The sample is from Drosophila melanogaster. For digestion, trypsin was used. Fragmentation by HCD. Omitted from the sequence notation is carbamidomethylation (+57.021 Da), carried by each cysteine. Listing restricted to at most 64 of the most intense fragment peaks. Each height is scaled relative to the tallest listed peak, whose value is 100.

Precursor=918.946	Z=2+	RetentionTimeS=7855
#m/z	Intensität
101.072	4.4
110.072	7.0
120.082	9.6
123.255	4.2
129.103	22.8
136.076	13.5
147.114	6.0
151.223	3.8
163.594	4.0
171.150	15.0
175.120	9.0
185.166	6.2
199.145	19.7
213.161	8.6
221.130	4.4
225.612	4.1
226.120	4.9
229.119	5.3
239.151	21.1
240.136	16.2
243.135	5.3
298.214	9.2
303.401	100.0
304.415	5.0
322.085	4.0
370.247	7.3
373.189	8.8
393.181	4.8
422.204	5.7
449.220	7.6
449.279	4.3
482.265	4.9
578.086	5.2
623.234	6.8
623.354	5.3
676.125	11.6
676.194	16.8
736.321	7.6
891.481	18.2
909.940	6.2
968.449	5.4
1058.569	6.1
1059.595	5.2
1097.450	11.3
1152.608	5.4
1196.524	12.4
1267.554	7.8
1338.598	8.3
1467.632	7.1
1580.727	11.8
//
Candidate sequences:
1. QKIEAAVTEMIDDMDK, probability 0.99
Molecular formula: C76H129N19O29S2; Monoisotopic mass: 1835.8645 Da; Explained intensity: 33%; Backbone bonds with an ion: 10 of 15; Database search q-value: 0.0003; From protein: GEO08987p1 (Dmel\CG5323, Q7JVK8); Protein's organism: Drosophila melanogaster
Peaks accounted for:
| m/z | ion |
|---|---|
| 147.114 | y1 |
| 393.181 | y3 |
| 623.234 | y5 |
| 736.321 | y6 |
| 1097.450 | y9 |
| 1196.524 | y10 |
| 1267.554 | y11 |
| 1338.598 | y12 |
| 1467.632 | y13 |
| 1580.727 | y14 |
| 370.247 | b3 |
| 129.103 | y1-H2O |
| 239.151 | b2-H2O |
| 240.136 | b2-NH3 |
| 482.265 | b4-NH3 |
| 623.354 | b6-H2O |
| 101.072 | a1 |
| 909.940 | parent-H2O(2+) |